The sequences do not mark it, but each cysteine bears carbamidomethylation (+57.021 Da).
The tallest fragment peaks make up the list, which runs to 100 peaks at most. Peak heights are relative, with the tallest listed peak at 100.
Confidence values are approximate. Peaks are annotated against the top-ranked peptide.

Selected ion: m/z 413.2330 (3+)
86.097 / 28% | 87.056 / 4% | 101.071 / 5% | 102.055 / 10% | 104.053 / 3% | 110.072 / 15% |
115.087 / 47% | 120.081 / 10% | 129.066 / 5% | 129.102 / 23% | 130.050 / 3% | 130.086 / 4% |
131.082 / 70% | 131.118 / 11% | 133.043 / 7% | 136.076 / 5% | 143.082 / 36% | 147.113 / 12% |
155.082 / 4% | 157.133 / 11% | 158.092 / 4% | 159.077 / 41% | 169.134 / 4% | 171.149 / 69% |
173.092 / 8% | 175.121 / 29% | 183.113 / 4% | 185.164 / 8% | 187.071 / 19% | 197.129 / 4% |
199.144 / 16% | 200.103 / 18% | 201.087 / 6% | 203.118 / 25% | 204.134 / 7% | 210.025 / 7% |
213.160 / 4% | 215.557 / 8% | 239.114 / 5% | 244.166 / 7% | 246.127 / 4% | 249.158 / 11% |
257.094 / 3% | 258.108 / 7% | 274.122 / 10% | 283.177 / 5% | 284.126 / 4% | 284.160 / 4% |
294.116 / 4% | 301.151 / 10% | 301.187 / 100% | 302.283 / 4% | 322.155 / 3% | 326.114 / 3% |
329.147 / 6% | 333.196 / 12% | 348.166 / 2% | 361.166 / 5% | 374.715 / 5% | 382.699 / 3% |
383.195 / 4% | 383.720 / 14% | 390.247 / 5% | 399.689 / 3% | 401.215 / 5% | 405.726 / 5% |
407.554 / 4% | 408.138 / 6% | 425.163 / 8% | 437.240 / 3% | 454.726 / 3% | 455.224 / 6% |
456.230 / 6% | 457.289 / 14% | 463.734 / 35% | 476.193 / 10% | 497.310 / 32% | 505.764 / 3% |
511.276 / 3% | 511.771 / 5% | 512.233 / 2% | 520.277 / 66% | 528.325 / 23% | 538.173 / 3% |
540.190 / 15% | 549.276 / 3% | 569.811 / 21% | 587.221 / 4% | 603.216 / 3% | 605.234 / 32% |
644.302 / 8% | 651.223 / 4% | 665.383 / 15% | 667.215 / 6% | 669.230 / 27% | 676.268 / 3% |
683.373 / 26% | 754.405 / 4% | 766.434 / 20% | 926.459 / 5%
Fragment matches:
147.11 y1
244.17 y2
457.29 y4
528.33 y5
665.38 y6
333.20 y6 2+
766.43 y7
383.72 y7 2+
926.46 y8
463.73 y8 2+
520.28 y9 2+
569.81 y10 2+
199.14 b2
129.10 y1-H2O
130.09 y1-NH3
374.72 y7-H2O 2+
454.73 y8-H2O 2+
455.22 y8-NH3 2+
511.28 y9-H2O 2+
171.15 a2
407.55 parent-NH3 3+
86.10 L/I immonium
110.07 H immonium
133.04 C(cam) immonium
Candidate peptides:
1) VVLCTHAGRPK (99%)
Formula: C53H92N18O14S
Calculated mass: 1236.6761 Da
Mass error: +0.9 ppm
Explained intensity: 34%
Bonds covered: 9 of 10
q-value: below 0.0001
Protein's organism: Ectocarpus siliculosus
Observed mass: 1236.677 Da

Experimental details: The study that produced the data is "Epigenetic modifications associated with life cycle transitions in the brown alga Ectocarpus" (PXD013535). Sample organism: Ectocarpus siliculosus. Recorded for this sample: strain: Ec32; material: histones from isolated nuclei; extract: acid-extracted histones, SDS-PAGE gel band, protease digest. Enzyme used for proteolysis: trypsin. MS instrument: Q Exactive HF-X | fragmentation: HCD.